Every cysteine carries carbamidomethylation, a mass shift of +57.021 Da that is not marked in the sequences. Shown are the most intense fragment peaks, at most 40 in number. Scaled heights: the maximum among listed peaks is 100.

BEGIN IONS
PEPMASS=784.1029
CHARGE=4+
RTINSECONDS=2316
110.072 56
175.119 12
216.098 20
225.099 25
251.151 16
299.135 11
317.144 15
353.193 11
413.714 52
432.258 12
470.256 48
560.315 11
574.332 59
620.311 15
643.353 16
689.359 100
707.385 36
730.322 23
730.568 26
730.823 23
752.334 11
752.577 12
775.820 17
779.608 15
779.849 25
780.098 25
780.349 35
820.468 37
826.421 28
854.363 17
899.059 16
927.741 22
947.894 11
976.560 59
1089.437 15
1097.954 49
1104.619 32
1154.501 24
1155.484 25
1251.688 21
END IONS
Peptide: KSHSANDSEEFFREDDGGADLHN(+0.98)ATNLR
Conf.: 90%
Mods: deamidation on N23
Elemental formula: C129H193N41O51
Error: +1.8 ppm
Intensity explained: 66%
Source protein: Uncharacterized protein KIAA0930 (KIAA0930, Q6ICG6)
Residues: 321-348
Protein's organism: Homo sapiens
Stretches of unproven order: K1-S2, S4-D16, G17-D20, A24-L27
Fragment ions: 110.07 is imm H, 175.12 is y1, 225.10 is internal SH, 251.15 is internal LH, 353.19 is b3, 413.71 is y7^2, 470.26 is y8^2, 574.33 is y5, 620.31 is y12^2, 689.36 is y6, 730.32 is y26^4, 730.57 is y26^4 iso1, 730.82 is y26^4 iso2, 779.61 is prec-18^4, 779.85 is prec-17^4, 780.10 is prec-17^4 iso1, 780.35 is prec-17^4 iso2, 826.42 is y7, 927.74 is y25^3, 947.89 is b16^2, 1089.44 is b20-17^2, 1097.95 is b20^2, 1154.50 is b21^2
Likely co-fragmented peptide: TNTFQGVIFQGSIR, charge 2, m/z 784.42; its peaks: 216.10 is b2, 432.26 is y4, 560.32 is y5, 707.39 is y6, 820.47 is y7, 976.56 is y9, 1104.62 is y10, 1251.69 is y11

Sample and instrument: Organism(s): Homo sapiens. Proteolysis: trypsin. How were the ions fragmented? By HCD.